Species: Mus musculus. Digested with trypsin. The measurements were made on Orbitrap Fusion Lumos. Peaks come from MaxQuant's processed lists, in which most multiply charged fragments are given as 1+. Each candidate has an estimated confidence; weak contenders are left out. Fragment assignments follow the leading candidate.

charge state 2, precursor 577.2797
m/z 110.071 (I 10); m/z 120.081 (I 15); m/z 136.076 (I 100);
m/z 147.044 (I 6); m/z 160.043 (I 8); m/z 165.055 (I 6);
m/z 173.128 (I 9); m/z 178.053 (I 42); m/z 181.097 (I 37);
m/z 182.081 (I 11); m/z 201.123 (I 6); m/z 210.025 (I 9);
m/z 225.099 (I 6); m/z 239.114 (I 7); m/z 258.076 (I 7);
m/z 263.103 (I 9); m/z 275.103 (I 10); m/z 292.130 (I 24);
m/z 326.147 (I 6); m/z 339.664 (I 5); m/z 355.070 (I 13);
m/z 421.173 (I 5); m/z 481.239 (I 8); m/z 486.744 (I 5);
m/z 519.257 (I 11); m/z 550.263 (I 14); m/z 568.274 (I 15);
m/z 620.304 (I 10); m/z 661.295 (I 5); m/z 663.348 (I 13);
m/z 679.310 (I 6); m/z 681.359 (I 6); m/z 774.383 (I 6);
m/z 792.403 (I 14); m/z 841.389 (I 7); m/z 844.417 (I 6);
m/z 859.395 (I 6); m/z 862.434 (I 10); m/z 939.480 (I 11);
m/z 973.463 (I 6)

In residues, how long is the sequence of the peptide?
A total of 9 residues.

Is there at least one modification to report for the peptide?
The answer is no.

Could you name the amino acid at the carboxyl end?
Tyrosine (Y).

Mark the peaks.
imm. Y (136.076), b2 (292.130), precursor-H2O(2+) (568.274), y1 (182.081), y4 (519.257), b2-NH3 (275.103), y5 (620.304), imm. H (110.071), y7 (862.434), int(SI-CO) (173.128), int(EITH) (481.239), int(TH) (239.114), b7-H2O (841.389), y8-NH3 (973.463), y7-H2O (844.417), int(SI) (201.123), int(THS) (326.147), b7 (859.395), int(HS) (225.099), b8(2+) (486.744), b3 (421.173)

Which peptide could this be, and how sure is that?
YQEITHSIY
How sure: 0.99
Competing matches: none found

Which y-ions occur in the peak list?
y1, y4, y5 and y7.